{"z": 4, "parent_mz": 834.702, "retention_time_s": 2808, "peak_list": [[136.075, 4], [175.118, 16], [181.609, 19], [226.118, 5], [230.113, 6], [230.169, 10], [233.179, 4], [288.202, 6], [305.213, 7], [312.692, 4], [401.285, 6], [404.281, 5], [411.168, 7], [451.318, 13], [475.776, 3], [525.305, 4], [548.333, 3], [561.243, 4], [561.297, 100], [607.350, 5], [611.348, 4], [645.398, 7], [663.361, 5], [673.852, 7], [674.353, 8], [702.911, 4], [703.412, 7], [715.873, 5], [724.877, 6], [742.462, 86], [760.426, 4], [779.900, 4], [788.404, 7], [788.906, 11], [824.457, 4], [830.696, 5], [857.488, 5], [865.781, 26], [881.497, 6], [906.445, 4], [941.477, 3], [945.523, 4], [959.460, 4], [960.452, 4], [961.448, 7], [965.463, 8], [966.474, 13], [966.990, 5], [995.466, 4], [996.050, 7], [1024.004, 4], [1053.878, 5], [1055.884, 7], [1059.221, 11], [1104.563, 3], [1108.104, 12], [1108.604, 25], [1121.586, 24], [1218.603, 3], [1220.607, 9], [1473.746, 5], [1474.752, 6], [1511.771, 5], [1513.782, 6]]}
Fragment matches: {"y1 +R": 175.12, "y2 +L": 288.20, "y3 +I": 401.29, "y6 +PML": 742.46, "y7 +D": 857.49, "y8^2 +K[TMTpro]": 645.40, "y9^2 +D": 702.91, "y10^2 +D": 760.43, "y11^2 +Q": 824.46, "y16^2": 1108.10, "b2^2 +[TMTpro]-YR": 312.69, "b7": 1121.59, "b7^2": 561.30, "b9^2 +PQ": 673.85, "b11^2 +TQ": 788.40, "b15^2": 1024.00, "b19^3": 941.48, "b2-NH3": 607.35, "b3-H2O": 703.41, "b7-NH3": 1104.56, "int. PQ": 226.12, "int. QT": 230.11, "int. DK[TMTpro]": 548.33, "int. DDK[TMTpro]": 663.36, "Imm-Y": 136.08, "whole tag": 305.21, "b9^2 13C": 674.35, "b11^2 13C": 788.91, "y16^2 13C": 1108.60}
Peptide candidates:
#1 [TMTpro]-YRPVEGDPQTQLQDDK[TMTpro]DPMLILR: firm, 99%
Modifications: a TMTpro tag on the N-terminus and a TMTpro tag on K16 | Chemical formula: C134[13C]14H241N35[15N]4O45S | Calculated monoisotopic mass: 3334.7841 Da | Backbone bonds with an ion: 14 of 22 | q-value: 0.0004 | Source protein: Single Ig IL-1-related receptor (SIGIRR, Q6IA17) | Residues: 313-335 | Species: Homo sapiens | Measured neutral mass: 3334.779 Da

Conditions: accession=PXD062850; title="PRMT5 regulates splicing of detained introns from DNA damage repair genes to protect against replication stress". Material from Homo sapiens was analysed. The study asks why Merkel cell carcinoma cells are sensitive to PRMT5 inhibition. Cells were treated with a PRMT5 inhibitor for 4, 8 or 12 days and profiled by multiplexed TMT proteomics, alongside CRISPR screening and transcriptome analysis of detained intron splicing. Sample details: material: Merkel cell carcinoma cells. Enzymatic digestion was performed using trypsin. MS2 spectra: HCD, acquired on Orbitrap Eclipse.